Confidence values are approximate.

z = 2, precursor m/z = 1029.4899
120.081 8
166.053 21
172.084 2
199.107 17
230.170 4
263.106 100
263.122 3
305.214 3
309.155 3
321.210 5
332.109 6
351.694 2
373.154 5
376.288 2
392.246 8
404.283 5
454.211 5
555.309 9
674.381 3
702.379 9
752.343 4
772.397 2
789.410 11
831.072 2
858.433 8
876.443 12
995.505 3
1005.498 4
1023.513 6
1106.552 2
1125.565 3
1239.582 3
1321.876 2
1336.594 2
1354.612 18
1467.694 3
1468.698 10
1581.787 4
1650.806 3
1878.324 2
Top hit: (+304.21)-SYFSSFTDDIISQPM(+15.99) - 95%
Modified residues: a TMTpro tag on the N-terminus and oxidation on M15; Elemental formula: C86[13C]7H137N17[15N]2O31S; Measured neutral mass: 2056.965 Da; Peptide ends: one end was not made by the enzyme; Order not shown by the fragments: T7-D8, I11-Q13
Identified fragments: {"imm F": 120.081, "y1": 166.053, "y2-CH4SO": 199.107, "y2": 263.106, "tag ion": 305.214, "internal-TDD": 332.109, "y3-H2O": 373.154, "b1": 392.246, "b2": 555.309, "a3": 674.381, "b3": 702.379, "b4": 789.410, "b5-H2O": 858.433, "b5": 876.443, "b6-H2O": 1005.498, "b6": 1023.513, "b7-H2O": 1106.552, "b8": 1239.582, "b9-H2O": 1336.594, "b9": 1354.612, "b10": 1467.694}

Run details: Organism(s): Mus musculus. Cleavage enzyme: trypsin. Acquisition instrument: Orbitrap Fusion Lumos.